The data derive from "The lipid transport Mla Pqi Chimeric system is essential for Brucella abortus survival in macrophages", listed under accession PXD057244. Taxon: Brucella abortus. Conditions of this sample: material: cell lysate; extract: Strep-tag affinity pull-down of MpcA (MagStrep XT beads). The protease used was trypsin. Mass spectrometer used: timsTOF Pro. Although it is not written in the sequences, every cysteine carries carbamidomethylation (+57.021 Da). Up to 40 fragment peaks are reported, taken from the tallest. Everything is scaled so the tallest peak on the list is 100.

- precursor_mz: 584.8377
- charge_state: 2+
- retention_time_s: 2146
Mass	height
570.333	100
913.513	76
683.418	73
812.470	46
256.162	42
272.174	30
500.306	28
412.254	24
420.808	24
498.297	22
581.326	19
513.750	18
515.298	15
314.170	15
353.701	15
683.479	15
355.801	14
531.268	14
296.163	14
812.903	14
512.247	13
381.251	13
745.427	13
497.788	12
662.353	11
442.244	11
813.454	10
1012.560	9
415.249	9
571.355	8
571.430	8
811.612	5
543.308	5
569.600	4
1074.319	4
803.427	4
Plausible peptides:
- GVVTELANIPR (firm, 99%)
Mods: none | Chemical formula: C51H89N15O16 | Error: -0.3 ppm | Backbone bonds with an ion: 6 of 10 | Protein: WD-repeat family protein (BruAb2_0246, Q579K1) | Residues: 76-86 | Order taken from the database: G1-V2, A7-I9, P10-R11
Fragment assignments:
272.174: y2
570.333: y5
683.418: y6
812.470: y7
913.513: y8
1012.560: y9
256.162: b3
497.788: y9-H2O^2
581.326: b6-H2O
314.170: internal-ELA
412.254: internal-LANI